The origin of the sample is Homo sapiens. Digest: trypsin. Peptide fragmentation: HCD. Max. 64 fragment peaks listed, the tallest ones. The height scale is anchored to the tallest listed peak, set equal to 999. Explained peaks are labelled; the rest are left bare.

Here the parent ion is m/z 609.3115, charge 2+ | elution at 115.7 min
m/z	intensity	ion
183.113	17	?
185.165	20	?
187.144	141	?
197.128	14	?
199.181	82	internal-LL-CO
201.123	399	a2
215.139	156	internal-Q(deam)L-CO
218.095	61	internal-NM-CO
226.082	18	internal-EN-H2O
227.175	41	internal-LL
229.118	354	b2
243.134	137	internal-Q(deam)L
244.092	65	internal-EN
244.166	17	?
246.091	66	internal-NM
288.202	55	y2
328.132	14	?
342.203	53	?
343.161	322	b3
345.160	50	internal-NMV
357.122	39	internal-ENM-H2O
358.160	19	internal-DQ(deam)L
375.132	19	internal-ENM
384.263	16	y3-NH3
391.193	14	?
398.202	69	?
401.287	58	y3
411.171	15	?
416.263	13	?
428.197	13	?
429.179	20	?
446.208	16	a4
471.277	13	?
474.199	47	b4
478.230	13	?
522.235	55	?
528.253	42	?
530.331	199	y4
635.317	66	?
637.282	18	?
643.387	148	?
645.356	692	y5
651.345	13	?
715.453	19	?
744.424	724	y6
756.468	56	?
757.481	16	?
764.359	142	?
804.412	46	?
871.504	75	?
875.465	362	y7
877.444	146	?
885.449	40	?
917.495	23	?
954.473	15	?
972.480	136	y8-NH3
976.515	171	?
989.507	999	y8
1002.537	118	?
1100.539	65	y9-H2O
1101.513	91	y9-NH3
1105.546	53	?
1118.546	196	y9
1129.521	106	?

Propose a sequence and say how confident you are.
VENMVDQ(deam)LLR
Confidence: confident

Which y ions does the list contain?
y2, y3, y4, y5, y6, y7, y8 and y9.

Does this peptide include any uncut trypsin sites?
It has none.

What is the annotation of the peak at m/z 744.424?
The peak at m/z 744.424 is y6: the last 6 residues (VDQLLR), charge 1+.